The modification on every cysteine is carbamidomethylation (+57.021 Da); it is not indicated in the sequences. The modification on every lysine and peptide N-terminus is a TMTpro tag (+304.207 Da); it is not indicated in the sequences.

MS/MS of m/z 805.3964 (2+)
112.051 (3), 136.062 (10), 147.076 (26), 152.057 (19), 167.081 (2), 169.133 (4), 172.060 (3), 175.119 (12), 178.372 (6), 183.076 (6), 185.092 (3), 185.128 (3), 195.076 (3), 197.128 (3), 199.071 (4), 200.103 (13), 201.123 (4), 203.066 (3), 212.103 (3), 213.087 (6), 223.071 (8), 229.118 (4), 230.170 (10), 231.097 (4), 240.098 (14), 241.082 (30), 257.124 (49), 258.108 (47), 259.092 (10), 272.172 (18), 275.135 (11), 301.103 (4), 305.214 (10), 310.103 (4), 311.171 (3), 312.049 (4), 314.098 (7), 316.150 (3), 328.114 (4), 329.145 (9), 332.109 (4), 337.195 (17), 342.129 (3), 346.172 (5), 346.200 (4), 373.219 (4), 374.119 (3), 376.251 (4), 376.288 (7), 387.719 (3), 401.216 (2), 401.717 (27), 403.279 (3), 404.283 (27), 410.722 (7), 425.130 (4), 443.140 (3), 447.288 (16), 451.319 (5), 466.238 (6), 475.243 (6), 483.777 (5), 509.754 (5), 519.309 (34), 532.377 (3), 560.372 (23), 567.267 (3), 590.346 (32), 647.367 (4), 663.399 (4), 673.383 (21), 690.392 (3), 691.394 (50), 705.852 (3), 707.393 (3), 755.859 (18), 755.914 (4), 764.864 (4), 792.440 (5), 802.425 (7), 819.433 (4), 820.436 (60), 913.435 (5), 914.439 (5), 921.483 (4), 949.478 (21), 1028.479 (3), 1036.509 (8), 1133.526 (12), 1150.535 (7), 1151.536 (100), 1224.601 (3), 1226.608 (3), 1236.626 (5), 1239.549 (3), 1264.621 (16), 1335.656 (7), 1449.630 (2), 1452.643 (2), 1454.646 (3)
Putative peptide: VDATEESDLAQQ 0.99
PTMs: only the fixed ones | Chemical formula: C60[13C]7H109N15[15N]2O28 | Theoretical neutral mass: 1608.7804 Da | Precursor mass error: -1.3 ppm | Matched intensity: 63% | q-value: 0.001 | From protein: Protein disulfide-isomerase (P4hb, P09103) | Taxon: Mus musculus
Interpreted peaks: {"147.076": "y1", "275.135": "y2", "346.172": "y3", "404.283": "b1", "519.309": "b2", "590.346": "b3", "691.394": "b4", "820.436": "b5", "949.478": "b6", "1036.509": "b7", "1151.536": "b8", "1264.621": "b9", "1335.656": "b10", "257.124": "y2-H2O", "258.108": "y2-NH3", "329.145": "y3-NH3", "673.383": "b4-H2O", "802.425": "b5-H2O", "1133.526": "b8-H2O", "376.288": "a1", "663.399": "a4", "792.440": "a5", "921.483": "a6", "1236.626": "a9", "185.128": "int. LA", "200.103": "int. AQ", "201.123": "int. DL-CO", "203.066": "int. SD", "213.087": "int. TE-H2O", "229.118": "int. DL", "231.097": "int. TE", "241.082": "int. EE-H2O", "259.092": "int. EE", "314.098": "int. ESD-H2O", "316.150": "int. SDL", "332.109": "int. ESD", "305.214": "cleaved tag"}

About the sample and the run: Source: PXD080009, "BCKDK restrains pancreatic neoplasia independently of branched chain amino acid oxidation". Taxonomy: Mus musculus. Conditions of this sample: material: pancreas tissue; extract: phosphopeptide enrichment (Fe-NTA). Digestion: trypsin. The peptide ions were fragmented by HCD; the mass spectrometer was Orbitrap Fusion Lumos.